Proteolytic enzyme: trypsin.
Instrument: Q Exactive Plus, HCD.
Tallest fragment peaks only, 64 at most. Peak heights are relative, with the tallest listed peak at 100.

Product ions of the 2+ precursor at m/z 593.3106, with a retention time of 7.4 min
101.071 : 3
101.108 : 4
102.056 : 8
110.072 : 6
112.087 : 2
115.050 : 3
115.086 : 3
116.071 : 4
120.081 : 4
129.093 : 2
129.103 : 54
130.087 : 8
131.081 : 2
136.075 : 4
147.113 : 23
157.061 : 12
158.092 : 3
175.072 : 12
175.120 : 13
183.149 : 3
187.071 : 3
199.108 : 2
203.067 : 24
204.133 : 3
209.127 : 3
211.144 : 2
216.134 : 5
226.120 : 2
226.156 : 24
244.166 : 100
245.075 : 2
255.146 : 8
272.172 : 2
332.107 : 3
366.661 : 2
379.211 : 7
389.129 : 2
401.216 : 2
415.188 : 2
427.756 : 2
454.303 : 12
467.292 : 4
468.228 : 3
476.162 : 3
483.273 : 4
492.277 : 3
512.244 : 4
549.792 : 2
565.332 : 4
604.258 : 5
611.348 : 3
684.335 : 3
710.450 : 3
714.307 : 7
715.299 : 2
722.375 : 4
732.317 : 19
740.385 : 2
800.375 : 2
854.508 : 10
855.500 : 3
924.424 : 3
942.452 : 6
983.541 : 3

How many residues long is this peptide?
Peptide length = 11 residues.

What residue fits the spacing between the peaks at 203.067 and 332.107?
The distance between the peaks is 129.040, which fits the residue mass of glutamate (E), 129.043.

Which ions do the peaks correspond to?
* 147.113 = y1 +K
* 244.166 = y2 +P
* 454.303 = y4 +PL
* 710.450 = y6 +KQ
* 854.508 = y8 +GS
* 427.756 = y8++
* 983.541 = y9 +E
* 492.277 = y9++
* 549.792 = y10++ +D
* 203.067 = b2 +SD
* 332.107 = b3 +E
* 389.129 = b4 +G
* 476.162 = b5 +S
* 604.258 = b6 +K
* 732.317 = b7 +Q
* 366.661 = b7++
* 415.188 = b8++ +P
* 942.452 = b9 +L
* 129.103 = y1-H2O
* 130.087 = y1-NH3
* 226.156 = y2-H2O
* 565.332 = y5-NH3
* 483.273 = y9-H2O++
* 714.307 = b7-H2O
* 715.299 = b7-NH3
* 924.424 = b9-H2O
* 175.072 = a2
* 183.149 = int. PL-CO
* 187.071 = int. EG
* 211.144 = int. PL
* 216.134 = int. SK
* 226.120 = int. QP
* 245.075 = int. DE
* 401.216 = int. GSKQ
* 467.292 = int. KQPL
* 101.071 = Q immonium
* 101.108 = K immonium
* 102.056 = E immonium
* 855.500 = y8 isotope

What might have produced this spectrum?
SDEGSKQPLPK
Certainty: very strong

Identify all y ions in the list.
y1, y2, y4, y6, y8, y9 and y10.

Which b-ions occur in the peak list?
b2, b3, b4, b5, b6, b7, b8 and b9.

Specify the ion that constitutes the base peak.
mz=244.166; ion=y2; description=the last 2 residues (PK), charge 1+